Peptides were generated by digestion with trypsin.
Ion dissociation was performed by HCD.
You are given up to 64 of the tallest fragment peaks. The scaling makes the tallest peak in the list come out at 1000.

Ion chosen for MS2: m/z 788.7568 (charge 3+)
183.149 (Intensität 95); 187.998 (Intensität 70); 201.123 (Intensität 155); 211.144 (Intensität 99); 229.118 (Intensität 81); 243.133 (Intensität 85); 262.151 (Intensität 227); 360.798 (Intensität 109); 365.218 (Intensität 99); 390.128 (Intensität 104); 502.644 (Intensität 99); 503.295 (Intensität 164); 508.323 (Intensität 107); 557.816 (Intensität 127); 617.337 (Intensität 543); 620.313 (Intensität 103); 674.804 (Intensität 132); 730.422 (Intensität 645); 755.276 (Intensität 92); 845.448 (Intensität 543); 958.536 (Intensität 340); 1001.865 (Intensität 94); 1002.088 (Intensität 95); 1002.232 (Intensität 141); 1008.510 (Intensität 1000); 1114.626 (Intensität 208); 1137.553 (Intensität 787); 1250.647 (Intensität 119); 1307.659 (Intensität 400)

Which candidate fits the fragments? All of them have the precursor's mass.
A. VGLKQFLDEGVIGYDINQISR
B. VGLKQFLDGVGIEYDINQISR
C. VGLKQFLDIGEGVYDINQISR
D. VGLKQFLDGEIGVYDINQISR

The answer is VGLKQFLDGVGIEYDINQISR, option B. Matched b and y ion counts: 6 for A, 12 for B, 6 for C and 7 for D.

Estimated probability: 99%
Fragment ions: [(201.123, "IS internal"), (229.118, "LD internal"), (243.133, "IE internal"), (262.151, "y2+"), (503.295, "y4+"), (508.323, "b5-H2O+"), (557.816, "b11++"), (617.337, "y5+"), (730.422, "y6+"), (845.448, "y7+"), (958.536, "b9+"), (1008.510, "y8+"), (1114.626, "b11+"), (1137.553, "y9+"), (1250.647, "y10+"), (1307.659, "y11+")]